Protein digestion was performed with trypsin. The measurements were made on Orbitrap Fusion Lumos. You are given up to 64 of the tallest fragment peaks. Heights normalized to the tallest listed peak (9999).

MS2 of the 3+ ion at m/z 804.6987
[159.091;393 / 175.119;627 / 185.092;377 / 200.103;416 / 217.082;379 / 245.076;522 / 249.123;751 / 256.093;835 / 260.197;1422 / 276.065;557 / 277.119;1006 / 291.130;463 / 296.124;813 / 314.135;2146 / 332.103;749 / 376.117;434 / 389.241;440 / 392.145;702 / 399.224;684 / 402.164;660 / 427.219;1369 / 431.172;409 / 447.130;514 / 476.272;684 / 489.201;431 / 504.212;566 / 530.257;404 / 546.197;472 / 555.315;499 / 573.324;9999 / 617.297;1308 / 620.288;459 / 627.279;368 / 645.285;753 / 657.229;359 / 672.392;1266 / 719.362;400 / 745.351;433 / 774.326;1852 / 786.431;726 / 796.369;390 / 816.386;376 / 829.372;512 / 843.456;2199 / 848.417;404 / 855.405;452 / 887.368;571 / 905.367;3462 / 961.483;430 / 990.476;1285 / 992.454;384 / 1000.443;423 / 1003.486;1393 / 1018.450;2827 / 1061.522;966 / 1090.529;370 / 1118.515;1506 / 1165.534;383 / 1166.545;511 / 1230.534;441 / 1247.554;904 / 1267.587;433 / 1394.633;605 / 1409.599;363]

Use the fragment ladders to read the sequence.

Neutral mass 2411.074 Da (precursor m/z 804.6987, 3+).

y ladder as read from the C-terminus, with water plus a proton (19.018) as the base:
y2 260.197: +241.179 = a gap consistent with K + L/I
y3 389.241: +129.044 = E
y4 476.272: +87.031 = S
y5 573.324: +97.052 = P
y6 672.392: +99.068 = V
y7 786.431: +114.039 = N
y8 843.456: +57.025 = G
y9 1003.486: +160.030 = C(+57.02)
y10 1118.515: +115.029 = D
y11 1247.554: +129.039 = E
y12 1394.633: +147.079 = F
The last y ion falls 1017.45 short of MH+, which corresponds to a gap of unknown composition

b series from the N-terminal end, starting value H+ (1.007):
b(n) 402.164: +401.157 = a gap of unknown composition
b(n) 530.257: +128.093 = K
b(n) 645.285: +115.028 = D
b(n) 774.326: +129.041 = E
b(n) 905.367: +131.041 = M
b(n) 1018.450: +113.083 = L/I
b(n) 1409.599: +391.149 = a gap of unknown composition

These singly charged ions give only part of the sequence: <gap 401.157>KDEMLFEDC(+57.02)GNVPSE<gap 241.179>. L = Leu or Ile.

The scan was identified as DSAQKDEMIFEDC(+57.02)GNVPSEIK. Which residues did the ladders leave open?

DSAQ weighs 401.155, for the gap of 401.157.
IK weighs 241.179, for the gap of 241.179.
The peptide's calculated mass is 2411.062 Da.

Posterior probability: 99%
Matched peaks: int PS = 185.092 | int AQ = 200.103 | int SE = 217.082 | int DE = 245.076 | int FE-CO = 249.123 | b3-H2O+ = 256.093 | y2+ = 260.197 | int DC(+57.02) = 276.065 | int FE = 277.119 | int PSE-H2O = 296.124 | int PSE = 314.135 | int C(+57.02)GN = 332.103 | int DEM = 376.117 | y3+ = 389.241 | int FED = 392.145 | b4+ = 402.164 | int PSEI = 427.219 | int C(+57.02)GNV = 431.172 | int DC(+57.02)GN = 447.130 | y4+ = 476.272 | int DEMI = 489.201 | int KDEM = 504.212 | b5+ = 530.257 | y5-H2O+ = 555.315 | y5+ = 573.324 | b6-H2O+ = 627.279 | b6+ = 645.285 | y6+ = 672.392 | y13-H2O++ = 745.351 | b7+ = 774.326 | y7+ = 786.431 | y8+ = 843.456 | b8+ = 905.367 | b9-H2O+ = 1000.443 | y9+ = 1003.486 | b9+ = 1018.450 | y10+ = 1118.515 | y11-NH3+ = 1230.534 | y11+ = 1247.554 | y12+ = 1394.633 | b12+ = 1409.599